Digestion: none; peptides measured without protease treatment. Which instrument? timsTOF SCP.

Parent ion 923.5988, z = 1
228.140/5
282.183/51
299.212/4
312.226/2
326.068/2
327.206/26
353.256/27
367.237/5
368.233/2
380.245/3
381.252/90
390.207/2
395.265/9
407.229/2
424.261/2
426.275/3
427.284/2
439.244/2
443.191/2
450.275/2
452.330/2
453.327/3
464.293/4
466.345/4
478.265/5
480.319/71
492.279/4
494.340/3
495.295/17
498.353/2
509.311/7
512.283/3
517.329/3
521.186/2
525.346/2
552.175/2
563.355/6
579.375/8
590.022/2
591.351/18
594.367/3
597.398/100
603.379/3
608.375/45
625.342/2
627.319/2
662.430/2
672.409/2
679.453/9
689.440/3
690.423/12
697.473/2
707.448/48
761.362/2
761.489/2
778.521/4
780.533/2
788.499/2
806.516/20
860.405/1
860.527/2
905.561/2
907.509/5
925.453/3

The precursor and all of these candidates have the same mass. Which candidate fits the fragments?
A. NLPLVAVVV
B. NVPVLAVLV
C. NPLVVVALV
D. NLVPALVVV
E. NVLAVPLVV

The answer is D. How many b and y ions match? 4 for A, 2 for B, 2 for C, 8 for D and 6 for E.

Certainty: 99%
Labelled peaks:
m/z 228.140: b(2)
m/z 282.183: internal-PAL
m/z 299.212: a(3)
m/z 312.226: internal-LVV
m/z 327.206: b(3)
m/z 381.252: internal-LVPA
m/z 407.229: b(4)-17
m/z 424.261: b(4)
m/z 478.265: b(5)-17
m/z 480.319: internal-PALVV
m/z 495.295: b(5)
m/z 591.351: b(6)-17
m/z 597.398: y(6)
m/z 608.375: b(6)
m/z 679.453: a(7)
m/z 689.440: b(7)-18
m/z 690.423: b(7)-17
m/z 707.448: b(7)
m/z 778.521: a(8)
m/z 788.499: b(8)-18
m/z 806.516: b(8)